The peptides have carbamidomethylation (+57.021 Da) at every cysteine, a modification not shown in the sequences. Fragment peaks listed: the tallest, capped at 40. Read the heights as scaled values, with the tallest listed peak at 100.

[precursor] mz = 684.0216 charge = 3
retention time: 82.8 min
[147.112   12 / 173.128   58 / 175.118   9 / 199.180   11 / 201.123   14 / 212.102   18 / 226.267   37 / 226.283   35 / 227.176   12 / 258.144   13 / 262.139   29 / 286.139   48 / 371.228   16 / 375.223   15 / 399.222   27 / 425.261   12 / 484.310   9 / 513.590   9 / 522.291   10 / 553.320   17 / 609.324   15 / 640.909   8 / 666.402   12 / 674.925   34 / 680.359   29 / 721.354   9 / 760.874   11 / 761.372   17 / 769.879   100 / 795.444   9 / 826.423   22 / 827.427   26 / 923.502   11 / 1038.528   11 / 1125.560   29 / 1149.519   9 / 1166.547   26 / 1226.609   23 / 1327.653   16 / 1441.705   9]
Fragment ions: 175.118 y1 +R; 425.261 y3 +HI; 553.320 y4 +Q; 666.402 y5 +L; 795.444 y6 +E; 923.502 y7 +Q; 1038.528 y8 +D; 1125.560 y9 +S; 1226.609 y10 +T; 1327.653 y11 +T; 1441.705 y12 +N; 721.354 y12++; 769.879 y13++ +P; 826.423 y14++ +L; 286.139 b3 +N(+0.98)GL; 399.222 b4 +L; 760.874 y13-H2O++; 761.372 y13-NH3++; 258.144 a3; 371.228 a4; 199.180 internal LL-CO; 212.102 internal PN; 227.176 internal LL
Putative peptide: N(+0.98)GLLLPNTTSDQELQHIR (95%)
Modifications: deamidation on N1 | Calculated monoisotopic mass: 2049.0491 Da | Share of listed intensity explained: 55% | Protein match: Eukaryotic translation initiation factor 6 (EIF6, A8HUE0) | Location: 68-85 | Protein's organism: Chlamydomonas reinhardtii | Observed mass: 2049.043 Da

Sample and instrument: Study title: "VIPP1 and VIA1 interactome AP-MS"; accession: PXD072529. Species in the dataset: Synechocystis sp. PCC 6803 and Chlamydomonas reinhardtii. Digestion protease: trypsin. Fragmentation: HCD.